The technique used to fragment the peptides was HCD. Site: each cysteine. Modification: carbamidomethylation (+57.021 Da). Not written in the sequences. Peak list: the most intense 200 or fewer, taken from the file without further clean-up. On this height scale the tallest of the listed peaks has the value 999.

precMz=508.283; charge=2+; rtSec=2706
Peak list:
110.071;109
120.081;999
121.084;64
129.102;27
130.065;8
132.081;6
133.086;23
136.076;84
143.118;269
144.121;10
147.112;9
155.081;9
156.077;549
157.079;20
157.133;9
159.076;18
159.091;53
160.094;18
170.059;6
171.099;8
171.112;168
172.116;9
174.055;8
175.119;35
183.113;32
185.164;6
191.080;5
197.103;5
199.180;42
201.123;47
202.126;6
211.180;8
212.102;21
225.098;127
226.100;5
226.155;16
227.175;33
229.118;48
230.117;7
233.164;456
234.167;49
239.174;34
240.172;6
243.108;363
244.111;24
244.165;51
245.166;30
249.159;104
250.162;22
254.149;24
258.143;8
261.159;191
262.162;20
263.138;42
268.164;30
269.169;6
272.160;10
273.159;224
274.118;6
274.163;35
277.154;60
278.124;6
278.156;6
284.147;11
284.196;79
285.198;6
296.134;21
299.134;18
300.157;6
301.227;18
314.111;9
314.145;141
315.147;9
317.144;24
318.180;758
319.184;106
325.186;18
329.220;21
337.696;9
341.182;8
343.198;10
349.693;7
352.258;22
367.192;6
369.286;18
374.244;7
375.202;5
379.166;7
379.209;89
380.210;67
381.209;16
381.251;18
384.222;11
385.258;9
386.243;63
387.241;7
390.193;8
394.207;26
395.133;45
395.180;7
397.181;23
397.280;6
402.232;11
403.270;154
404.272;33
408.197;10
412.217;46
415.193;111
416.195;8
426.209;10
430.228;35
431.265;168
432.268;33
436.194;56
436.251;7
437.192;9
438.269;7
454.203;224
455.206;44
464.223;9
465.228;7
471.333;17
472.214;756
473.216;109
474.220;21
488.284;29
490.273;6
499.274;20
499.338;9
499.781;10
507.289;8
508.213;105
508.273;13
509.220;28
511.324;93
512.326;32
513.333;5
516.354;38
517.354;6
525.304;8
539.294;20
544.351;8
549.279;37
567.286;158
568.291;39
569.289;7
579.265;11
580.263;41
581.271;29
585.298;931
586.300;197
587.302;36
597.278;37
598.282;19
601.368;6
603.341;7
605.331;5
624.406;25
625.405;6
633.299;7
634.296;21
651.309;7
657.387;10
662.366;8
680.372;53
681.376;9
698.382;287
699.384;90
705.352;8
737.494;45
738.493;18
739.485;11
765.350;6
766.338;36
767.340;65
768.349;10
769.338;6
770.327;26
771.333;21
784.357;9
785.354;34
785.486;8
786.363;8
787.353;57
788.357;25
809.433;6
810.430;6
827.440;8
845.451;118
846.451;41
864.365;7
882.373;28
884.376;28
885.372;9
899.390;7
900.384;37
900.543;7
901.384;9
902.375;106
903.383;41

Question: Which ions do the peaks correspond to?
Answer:
m/z 110.071: imm(H)
m/z 120.081: imm(F)
m/z 121.084: imm(F) iso1
m/z 143.118: a2
m/z 144.121: a2 iso1
m/z 156.077: y1
m/z 157.079: y1 iso1
m/z 159.076: internal GT
m/z 171.112: b2
m/z 172.116: b2 iso1
m/z 199.180: internal IL-28
m/z 225.098: y2-18
m/z 226.100: y2-18 iso1
m/z 227.175: internal IL
m/z 233.164: internal LF-28
m/z 234.167: internal LF-28 iso1
m/z 243.108: y2
m/z 244.111: y2 iso1
m/z 254.149: internal LGT-18
m/z 261.159: internal LF
m/z 262.162: internal LF iso1
m/z 272.160: internal LGT
m/z 284.147: y6-18^2
m/z 284.196: internal ILG
m/z 285.198: internal ILG iso1
m/z 296.134: y3-18
m/z 314.145: y3
m/z 315.147: y3 iso1
m/z 317.144: internal GTAS
m/z 318.180: b3
m/z 319.184: b3 iso1
m/z 343.198: internal LGTA
m/z 349.693: y7^2
m/z 374.244: internal LFI
m/z 397.181: y4-18
m/z 403.270: a4
m/z 404.272: a4 iso1
m/z 415.193: y4
m/z 416.195: y4 iso1
m/z 431.265: b4
m/z 432.268: b4 iso1
m/z 454.203: y5-18
m/z 455.206: y5-18 iso1
m/z 472.214: y5
m/z 473.216: y5 iso1
m/z 474.220: y5 iso2
m/z 499.274: precursor-18^2
m/z 516.354: a5
m/z 517.354: a5 iso1
m/z 544.351: b5
m/z 567.286: y6-18
m/z 568.291: y6-18 iso1
m/z 585.298: y6
m/z 586.300: y6 iso1
m/z 587.302: y6 iso2
m/z 601.368: b6
m/z 680.372: y7-18
m/z 681.376: y7-18 iso1
m/z 698.382: y7
m/z 699.384: y7 iso1
m/z 827.440: y8-18
m/z 845.451: y8
m/z 846.451: y8 iso1

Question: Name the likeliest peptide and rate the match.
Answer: GLFILGTASH, probability 0.99

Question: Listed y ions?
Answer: y1, y2, y3, y4, y5, y6, y7 and y8.

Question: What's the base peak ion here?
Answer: The peak at m/z 120.081 is the ion imm(F), which here means the immonium ion of phenylalanine.

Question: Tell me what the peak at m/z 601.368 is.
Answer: That peak, m/z 601.368, is b6: the first 6 residues (GLFILG), charge 1+.